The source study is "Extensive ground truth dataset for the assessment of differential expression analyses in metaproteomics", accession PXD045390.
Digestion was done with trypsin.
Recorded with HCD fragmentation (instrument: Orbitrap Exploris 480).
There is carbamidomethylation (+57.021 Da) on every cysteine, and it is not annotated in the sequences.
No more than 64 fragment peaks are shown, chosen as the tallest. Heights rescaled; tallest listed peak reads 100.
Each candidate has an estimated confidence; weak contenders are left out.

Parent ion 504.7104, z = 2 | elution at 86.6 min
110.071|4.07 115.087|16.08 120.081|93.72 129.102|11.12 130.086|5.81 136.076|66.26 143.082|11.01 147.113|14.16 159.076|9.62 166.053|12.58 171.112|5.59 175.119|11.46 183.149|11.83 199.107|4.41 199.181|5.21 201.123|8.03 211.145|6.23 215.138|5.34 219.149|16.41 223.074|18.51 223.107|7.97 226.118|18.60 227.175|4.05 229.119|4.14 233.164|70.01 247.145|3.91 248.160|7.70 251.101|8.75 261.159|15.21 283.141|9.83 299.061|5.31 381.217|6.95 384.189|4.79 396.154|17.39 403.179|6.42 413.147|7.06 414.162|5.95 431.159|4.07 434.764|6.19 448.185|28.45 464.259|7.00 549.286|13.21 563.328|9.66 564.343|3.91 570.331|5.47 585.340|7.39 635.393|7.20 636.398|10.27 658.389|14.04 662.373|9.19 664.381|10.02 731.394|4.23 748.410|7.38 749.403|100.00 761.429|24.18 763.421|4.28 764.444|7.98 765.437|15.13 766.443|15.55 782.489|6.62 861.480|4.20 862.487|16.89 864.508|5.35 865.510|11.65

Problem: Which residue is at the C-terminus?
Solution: Methionine (M)

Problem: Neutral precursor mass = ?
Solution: First m/z − 1.00728, then × 2: 1007.406 Da.

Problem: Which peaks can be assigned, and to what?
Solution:
120.081 immonium F
136.076 immonium Y
159.076 y_2-CH4SO
166.053 y_1
223.074 y_2
223.107 a_2
251.101 b_2
283.141 int(PQG)
384.189 y_4-CH4SO
396.154 b_3-H2O
414.162 b_3
431.159 y_4-NH3
448.185 y_4

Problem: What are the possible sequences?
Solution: YSYFPQGM(ox)
Estimated confidence: near certain
Likely interfering peptide: FLSLSDVTK, charge 2, m/z 505.28; its peaks: y_1 147.113, y_2 248.160, b_2 261.159, y_5 549.286, y_6 662.373, y_7 749.403, y_8 862.487